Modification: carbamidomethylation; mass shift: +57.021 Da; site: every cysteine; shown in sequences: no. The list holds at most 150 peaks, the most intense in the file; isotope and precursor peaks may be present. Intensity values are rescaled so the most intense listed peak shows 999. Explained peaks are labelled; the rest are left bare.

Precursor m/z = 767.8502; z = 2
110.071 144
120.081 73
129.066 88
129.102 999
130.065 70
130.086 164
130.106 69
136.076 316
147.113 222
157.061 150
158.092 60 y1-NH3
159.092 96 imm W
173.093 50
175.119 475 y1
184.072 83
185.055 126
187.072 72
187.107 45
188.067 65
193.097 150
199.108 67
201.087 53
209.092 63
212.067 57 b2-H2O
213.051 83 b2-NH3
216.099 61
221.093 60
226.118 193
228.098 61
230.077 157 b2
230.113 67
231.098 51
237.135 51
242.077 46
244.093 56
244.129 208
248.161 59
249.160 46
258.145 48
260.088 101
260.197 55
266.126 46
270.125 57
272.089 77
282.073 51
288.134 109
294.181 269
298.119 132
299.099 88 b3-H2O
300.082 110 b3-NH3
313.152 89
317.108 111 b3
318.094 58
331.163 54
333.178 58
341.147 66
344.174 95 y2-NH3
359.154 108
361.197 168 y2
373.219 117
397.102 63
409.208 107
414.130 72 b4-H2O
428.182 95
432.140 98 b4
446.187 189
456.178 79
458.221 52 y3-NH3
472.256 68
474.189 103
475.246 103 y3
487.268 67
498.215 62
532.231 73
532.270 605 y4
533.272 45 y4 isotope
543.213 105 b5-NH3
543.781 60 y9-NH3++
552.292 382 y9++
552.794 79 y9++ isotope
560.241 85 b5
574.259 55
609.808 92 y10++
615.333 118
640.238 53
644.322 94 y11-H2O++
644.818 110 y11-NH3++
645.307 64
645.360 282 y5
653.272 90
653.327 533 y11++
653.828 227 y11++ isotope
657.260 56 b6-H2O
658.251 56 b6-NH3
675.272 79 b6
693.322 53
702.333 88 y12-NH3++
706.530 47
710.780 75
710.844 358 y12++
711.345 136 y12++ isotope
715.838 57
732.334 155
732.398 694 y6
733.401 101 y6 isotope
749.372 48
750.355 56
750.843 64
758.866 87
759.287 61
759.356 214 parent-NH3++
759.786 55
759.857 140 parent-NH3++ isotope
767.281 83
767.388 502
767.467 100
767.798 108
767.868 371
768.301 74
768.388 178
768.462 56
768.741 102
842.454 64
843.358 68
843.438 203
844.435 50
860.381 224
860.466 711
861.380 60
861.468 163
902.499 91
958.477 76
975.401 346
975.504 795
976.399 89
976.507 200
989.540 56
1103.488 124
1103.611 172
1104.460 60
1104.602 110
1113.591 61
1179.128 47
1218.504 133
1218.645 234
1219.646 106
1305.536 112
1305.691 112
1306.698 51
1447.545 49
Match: NN[Deamidated]SDKDQSLGNWR [likely, 70%]; or N[Deamidated]NSDKDQSLGNWR [unlikely, 25%]
From protein: Lamin-B2 (LMNB2, Q03252) | Residues: 490-502 | Observed mass: 1533.686 Da

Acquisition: The sample was sourced from Homo sapiens. Experimental condition: clinical group: histologically normal; time: adult; material: lung; extract: SDS-PAGE gel protein fractionation; method: gel fractionation, LTQ Orbitrap Elite; fraction: 11. Protein digestion was performed with trypsin. The peptide ions were fragmented by HCD.